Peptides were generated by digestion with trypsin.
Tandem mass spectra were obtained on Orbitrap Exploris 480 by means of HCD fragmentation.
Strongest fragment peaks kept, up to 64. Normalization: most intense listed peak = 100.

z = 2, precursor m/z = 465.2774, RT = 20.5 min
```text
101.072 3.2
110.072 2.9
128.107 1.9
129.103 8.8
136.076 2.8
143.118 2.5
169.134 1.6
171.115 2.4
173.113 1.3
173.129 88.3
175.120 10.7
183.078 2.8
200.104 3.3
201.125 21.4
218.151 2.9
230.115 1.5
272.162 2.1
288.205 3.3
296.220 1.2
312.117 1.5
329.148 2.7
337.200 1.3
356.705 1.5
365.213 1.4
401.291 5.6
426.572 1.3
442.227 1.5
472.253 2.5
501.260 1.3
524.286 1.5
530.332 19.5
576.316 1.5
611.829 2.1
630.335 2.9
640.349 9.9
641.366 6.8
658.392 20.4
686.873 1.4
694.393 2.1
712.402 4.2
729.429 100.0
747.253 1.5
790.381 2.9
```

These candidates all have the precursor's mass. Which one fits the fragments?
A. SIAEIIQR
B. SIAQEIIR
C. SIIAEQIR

Candidate B.

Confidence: 0.99
Ion assignments:
175.12: y1 +R
288.21: y2 +I
401.29: y3 +I
530.33: y4 +E
658.39: y5 +Q
729.43: y6 +A
365.21: y6++
201.13: b2 +SI
272.16: b3 +A
641.37: y5-NH3
712.40: y6-NH3
356.71: y6-NH3++
173.13: a2
200.10: int. AQ
329.15: int. AQE
101.07: imm Q